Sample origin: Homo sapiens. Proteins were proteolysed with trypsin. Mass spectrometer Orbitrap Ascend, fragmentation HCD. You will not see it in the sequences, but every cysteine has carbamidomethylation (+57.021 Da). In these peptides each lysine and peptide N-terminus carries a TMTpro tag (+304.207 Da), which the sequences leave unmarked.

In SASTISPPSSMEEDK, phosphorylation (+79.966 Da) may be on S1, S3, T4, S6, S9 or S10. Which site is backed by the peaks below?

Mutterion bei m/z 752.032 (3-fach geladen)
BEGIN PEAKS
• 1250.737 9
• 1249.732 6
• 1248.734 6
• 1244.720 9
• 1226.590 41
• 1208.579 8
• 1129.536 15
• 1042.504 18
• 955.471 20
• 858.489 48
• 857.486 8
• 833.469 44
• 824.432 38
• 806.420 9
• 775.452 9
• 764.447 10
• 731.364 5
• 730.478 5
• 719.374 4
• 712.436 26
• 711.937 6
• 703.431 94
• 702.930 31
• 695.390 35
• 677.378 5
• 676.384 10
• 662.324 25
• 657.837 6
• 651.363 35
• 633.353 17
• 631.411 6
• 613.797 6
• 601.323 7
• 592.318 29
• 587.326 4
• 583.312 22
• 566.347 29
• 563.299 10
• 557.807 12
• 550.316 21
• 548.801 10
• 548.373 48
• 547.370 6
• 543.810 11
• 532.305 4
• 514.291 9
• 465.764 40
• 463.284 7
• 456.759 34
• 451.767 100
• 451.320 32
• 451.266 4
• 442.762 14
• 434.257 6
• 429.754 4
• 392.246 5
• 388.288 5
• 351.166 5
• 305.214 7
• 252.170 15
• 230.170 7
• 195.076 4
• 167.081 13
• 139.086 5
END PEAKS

The site turns out to be S6: SASTIS[Phospho]PPSSMEEDK. ion(s): b4+ at 651.363 and b5+ at 764.447 | fits: S6 | does not fit: T4. Checked against b3+ at 550.316, b4+ at 651.363 and b5+ at 764.447: S6 fits, no fit for S3. Supporting ion data: y9++ at 662.324, y7+ at 1129.536 and y8+ at 1226.590. Fit: S6, not S9.

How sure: 0.99
Explained peaks: 833.469 -> b6-H3PO4+ | 1226.590 -> y8+ | 824.432 -> y4+ | 695.390 -> y3+ | 651.363 -> b4+ | 451.320 -> y1+ | 566.347 -> y2+ | 662.324 -> y9++ | 550.316 -> b3+ | 955.471 -> y5+ | 1042.504 -> y6+ | 633.353 -> b4-H2O+ | 1129.536 -> y7+ | 764.447 -> b5+ | 806.420 -> y4-H2O+ | 1208.579 -> y8-H2O+ | 463.284 -> b2+ | 305.214 -> intact tag | 613.797 -> y8++ | 677.378 -> y3-H2O+ | 392.246 -> b1+ | 532.305 -> b3-H2O+ | 719.374 -> precursor-H3PO4+++